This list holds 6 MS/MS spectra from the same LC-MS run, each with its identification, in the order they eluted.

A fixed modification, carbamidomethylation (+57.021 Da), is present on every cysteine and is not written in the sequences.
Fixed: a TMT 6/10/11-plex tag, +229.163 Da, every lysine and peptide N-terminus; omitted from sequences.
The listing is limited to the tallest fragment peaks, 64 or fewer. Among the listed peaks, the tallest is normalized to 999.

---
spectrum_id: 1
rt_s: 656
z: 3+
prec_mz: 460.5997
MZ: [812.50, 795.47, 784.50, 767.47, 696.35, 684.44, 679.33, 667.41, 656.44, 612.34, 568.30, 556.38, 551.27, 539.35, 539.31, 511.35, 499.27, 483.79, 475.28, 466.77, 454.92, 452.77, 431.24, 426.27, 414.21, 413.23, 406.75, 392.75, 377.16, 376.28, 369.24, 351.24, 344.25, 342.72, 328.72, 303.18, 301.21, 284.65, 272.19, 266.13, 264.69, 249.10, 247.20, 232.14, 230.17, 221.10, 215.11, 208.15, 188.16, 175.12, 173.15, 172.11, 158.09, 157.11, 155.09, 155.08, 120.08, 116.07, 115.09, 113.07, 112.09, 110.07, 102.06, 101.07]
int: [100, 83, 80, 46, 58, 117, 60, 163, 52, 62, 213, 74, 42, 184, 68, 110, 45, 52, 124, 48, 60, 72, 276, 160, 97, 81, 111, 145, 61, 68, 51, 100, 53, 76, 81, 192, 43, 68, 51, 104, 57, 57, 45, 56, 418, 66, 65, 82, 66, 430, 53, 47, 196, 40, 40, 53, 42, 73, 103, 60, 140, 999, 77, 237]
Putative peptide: RGLQQHQAGR (99%)
Monoisotopic mass: 1378.7745 Da | Precursor mass error: +2.0 ppm | Intensity explained: 73% | Cleavages seen: 7 of 9 | From protein: Mitochondrial inner membrane protein Mpv17 (Mpv17, P19258) | Organism: Mus musculus
Identified fragments:
mz,ion
101.07,Q immonium
110.07,H immonium
112.09,R-NH3 immonium
157.11,y1-H2O
158.09,y1-NH3
175.12,y1
215.11,y2-NH3
230.17,tag ion
232.14,y2
266.13,internal-QH
284.65,y5^2
303.18,y3
342.72,b4^2
406.75,b5^2
413.23,y4-H2O
414.21,y4-NH3
426.27,b2-NH3
431.24,y4
454.92,prec-NH3^3
466.77,b6-NH3^2
475.28,b6^2
539.31,b7^2
539.35,b3-NH3
551.27,y5-NH3
556.38,b3
568.30,y5
656.44,a4
667.41,b4-NH3
679.33,y6-NH3
684.44,b4
696.35,y6
784.50,a5
795.47,b5-NH3
812.50,b5

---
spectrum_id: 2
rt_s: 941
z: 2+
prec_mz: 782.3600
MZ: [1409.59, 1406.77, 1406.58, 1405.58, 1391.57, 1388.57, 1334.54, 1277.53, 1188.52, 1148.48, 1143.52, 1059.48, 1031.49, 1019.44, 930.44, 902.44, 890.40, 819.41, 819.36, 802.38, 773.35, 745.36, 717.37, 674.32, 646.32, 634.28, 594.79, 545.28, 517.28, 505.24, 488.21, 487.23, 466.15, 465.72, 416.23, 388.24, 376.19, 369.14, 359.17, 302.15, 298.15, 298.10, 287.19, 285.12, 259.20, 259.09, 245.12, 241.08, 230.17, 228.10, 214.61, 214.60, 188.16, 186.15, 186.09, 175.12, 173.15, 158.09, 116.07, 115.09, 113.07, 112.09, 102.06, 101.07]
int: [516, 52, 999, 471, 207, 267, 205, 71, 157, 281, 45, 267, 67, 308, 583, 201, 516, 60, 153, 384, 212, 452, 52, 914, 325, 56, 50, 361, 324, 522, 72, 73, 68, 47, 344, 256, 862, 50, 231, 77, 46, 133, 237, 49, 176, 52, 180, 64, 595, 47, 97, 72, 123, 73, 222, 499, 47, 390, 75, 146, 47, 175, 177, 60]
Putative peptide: GEEEAGQEEGGSR (99%)
Monoisotopic mass: 1562.7011 Da | Precursor mass error: +2.7 ppm | Intensity explained: 73% | Cleavages seen: 10 of 12 | From protein: E3 ubiquitin-protein ligase HUWE1 (Huwe1, Q7TMY8) | Organism: Mus musculus
Identified fragments:
mz,ion
101.07,Q immonium
102.06,E immonium
112.09,R-NH3 immonium
158.09,y1-NH3
175.12,y1
186.09,internal-GQ
230.17,tag ion
241.08,internal-EE-H2O
245.12,y2-NH3
259.09,internal-EE
259.20,a1
287.19,b1
302.15,y3-NH3
359.17,y4-NH3
376.19,y4
388.24,a2
416.23,b2
487.23,y5-H2O
488.21,y5-NH3
505.24,y5
517.28,a3
545.28,b3
634.28,y6
646.32,a4
674.32,b4
717.37,a5
745.36,b5
773.35,prec-H2O^2
802.38,b6
819.36,y8
890.40,y9
902.44,a7
930.44,b7
1019.44,y10
1031.49,a8
1059.48,b8
1148.48,y11
1188.52,b9
1277.53,y12

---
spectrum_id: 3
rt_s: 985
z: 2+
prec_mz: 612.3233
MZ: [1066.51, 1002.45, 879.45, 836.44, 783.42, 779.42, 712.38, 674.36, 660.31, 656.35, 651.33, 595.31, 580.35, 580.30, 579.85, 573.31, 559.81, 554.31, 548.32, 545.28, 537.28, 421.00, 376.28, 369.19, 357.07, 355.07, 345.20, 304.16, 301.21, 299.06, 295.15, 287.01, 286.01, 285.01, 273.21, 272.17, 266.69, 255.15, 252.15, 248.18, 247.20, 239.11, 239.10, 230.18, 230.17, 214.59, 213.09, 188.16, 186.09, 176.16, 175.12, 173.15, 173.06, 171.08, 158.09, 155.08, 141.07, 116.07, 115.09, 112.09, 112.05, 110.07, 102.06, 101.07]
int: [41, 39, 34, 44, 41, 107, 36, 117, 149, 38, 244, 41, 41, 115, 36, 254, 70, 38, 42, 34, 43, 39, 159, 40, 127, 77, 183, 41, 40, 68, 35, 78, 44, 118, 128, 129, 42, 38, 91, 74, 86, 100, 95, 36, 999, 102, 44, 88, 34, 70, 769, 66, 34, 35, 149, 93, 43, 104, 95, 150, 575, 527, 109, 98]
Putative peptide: DIDTHTHR (95%)
Monoisotopic mass: 1222.6257 Da | Precursor mass error: +5.2 ppm | Intensity explained: 46% | Cleavages seen: 4 of 7 | From protein: ATP-dependent RNA helicase DDX42 (Ddx42, Q810A7) | Organism: Mus musculus
Identified fragments:
mz,ion
110.07,H immonium
112.09,R-NH3 immonium
158.09,y1-NH3
175.12,y1
230.17,tag ion
295.15,y2-NH3
345.20,b1
573.31,b3
651.33,y5
656.35,b4-H2O
674.36,b4
879.45,y7

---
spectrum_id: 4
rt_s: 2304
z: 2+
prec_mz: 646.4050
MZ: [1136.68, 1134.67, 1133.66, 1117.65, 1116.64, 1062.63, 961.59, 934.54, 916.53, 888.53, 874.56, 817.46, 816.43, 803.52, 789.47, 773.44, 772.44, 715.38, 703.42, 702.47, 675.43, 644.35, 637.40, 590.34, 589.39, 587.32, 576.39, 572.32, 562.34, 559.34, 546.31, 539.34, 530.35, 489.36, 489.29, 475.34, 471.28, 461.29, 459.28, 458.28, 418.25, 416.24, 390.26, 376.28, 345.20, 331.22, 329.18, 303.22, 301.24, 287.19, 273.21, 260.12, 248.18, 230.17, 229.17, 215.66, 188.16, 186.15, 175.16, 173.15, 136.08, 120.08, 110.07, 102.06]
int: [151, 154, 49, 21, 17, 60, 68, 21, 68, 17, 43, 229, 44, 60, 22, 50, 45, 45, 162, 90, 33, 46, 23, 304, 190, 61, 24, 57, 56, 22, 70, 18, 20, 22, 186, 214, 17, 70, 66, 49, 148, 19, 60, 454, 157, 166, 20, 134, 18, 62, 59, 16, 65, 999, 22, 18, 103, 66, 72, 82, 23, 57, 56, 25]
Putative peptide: TSATLNVK (99%)
Monoisotopic mass: 1290.7913 Da | Precursor mass error: +3.2 ppm | Intensity explained: 67% | Cleavages seen: 7 of 7 | From protein: Obscurin (Obscn, A2AAJ9) | Organism: Mus musculus
Identified fragments:
mz,ion
230.17,tag ion
260.12,internal-SAT
303.22,a1
329.18,internal-TLN
331.22,b1
376.28,y1
390.26,a2
418.25,b2
461.29,a3
471.28,b3-H2O
475.34,y2
489.29,b3
562.34,a4
572.32,b4-H2O
589.39,y3
590.34,b4
637.40,prec-H2O^2
675.43,a5
702.47,y4
703.42,b5
789.47,a6
803.52,y5
817.46,b6
874.56,y6
888.53,a7
916.53,b7
961.59,y7

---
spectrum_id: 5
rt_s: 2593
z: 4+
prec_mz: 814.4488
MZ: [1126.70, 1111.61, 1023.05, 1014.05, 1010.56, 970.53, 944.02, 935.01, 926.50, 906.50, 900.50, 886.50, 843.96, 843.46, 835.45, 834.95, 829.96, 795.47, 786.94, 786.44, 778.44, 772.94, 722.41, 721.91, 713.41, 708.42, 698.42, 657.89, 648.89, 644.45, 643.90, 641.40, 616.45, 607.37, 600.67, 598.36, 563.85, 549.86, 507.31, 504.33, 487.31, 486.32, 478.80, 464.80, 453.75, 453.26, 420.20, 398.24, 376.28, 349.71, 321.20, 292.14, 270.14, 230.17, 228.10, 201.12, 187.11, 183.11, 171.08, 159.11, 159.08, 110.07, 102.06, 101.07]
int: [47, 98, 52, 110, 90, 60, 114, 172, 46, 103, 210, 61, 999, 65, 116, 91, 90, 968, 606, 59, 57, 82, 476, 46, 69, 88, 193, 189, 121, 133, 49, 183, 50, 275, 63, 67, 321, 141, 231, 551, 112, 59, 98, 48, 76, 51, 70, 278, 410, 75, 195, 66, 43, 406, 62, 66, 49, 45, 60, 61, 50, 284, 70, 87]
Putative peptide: GKPSQGLSTEENLSASVTSQPGHQK (99%)
Monoisotopic mass: 3253.7511 Da | Precursor mass error: +4.6 ppm | Intensity explained: 90% | Cleavages seen: 19 of 24 | From protein: Transmembrane anterior posterior transformation protein 1 (Tapt1, Q4VBD2) | Organism: Mus musculus
Identified fragments:
mz,ion
101.07,Q immonium
102.06,E immonium
110.07,H immonium
159.08,internal-SA
159.11,internal-SV-CO
183.11,internal-LS-H2O
187.11,internal-SV
201.12,internal-LS
230.17,tag ion
292.14,internal-PGH
321.20,y3^2
349.71,y4^2
376.28,y1
398.24,y5^2
420.20,internal-QPGH
453.75,y6-NH3^2
478.80,b5^2
486.32,y2-H2O
487.31,y2-NH3
504.33,y2
507.31,b6^2
563.85,b7^2
598.36,b8-H2O^2
607.37,b8^2
616.45,a2
641.40,y3
644.45,b2
648.89,b9-H2O^2
657.89,b9^2
698.42,y4
713.41,b10-H2O^2
722.41,b10^2
778.44,y5-NH3
786.94,b11^2
795.47,y5
834.95,b12-H2O^2
835.45,b12-NH3^2
843.96,b12^2
900.50,b13^2
906.50,y6-NH3
935.01,b14-H2O^2
944.02,b14^2
970.53,b15-H2O^2
1010.56,y7
1014.05,b16-H2O^2
1023.05,b16^2
1111.61,y8
1126.70,b7

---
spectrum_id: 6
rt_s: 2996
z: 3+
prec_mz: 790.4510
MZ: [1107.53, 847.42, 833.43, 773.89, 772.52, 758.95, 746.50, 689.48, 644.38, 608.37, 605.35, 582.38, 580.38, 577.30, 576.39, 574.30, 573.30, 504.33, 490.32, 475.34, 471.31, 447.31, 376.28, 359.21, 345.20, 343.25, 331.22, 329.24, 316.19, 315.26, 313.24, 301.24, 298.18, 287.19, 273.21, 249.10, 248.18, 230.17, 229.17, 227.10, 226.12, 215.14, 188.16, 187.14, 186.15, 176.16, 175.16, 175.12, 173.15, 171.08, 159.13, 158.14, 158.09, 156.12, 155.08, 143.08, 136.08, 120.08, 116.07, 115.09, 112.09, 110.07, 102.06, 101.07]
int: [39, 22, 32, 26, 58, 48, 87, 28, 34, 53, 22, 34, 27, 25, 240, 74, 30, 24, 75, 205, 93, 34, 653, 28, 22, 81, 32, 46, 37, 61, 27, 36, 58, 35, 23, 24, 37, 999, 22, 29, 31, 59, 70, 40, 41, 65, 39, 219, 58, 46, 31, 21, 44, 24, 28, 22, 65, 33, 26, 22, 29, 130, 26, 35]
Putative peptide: LQHLEELGEEKDNK (90%)
Monoisotopic mass: 2368.3207 Da | Precursor mass error: +4.4 ppm | Intensity explained: 47% | Cleavages seen: 6 of 13 | From protein: Golgin subfamily A member 4 (Golga4, Q91VW5) | Organism: Mus musculus
Identified fragments:
mz,ion
101.07,Q immonium
102.06,E immonium
110.07,H immonium
230.17,tag ion
315.26,a1
343.25,b1
376.28,y1
471.31,b2
490.32,y2
580.38,a3
605.35,y3
608.37,b3

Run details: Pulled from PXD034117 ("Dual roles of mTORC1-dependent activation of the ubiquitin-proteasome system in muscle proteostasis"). Sample source (organism): Mus musculus. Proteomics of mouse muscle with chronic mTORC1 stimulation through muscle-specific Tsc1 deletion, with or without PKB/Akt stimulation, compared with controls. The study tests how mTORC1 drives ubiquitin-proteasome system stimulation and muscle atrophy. The sample: material: skeletal muscle. Proteins were subjected to digestion with trypsin. The data come from Q Exactive HF.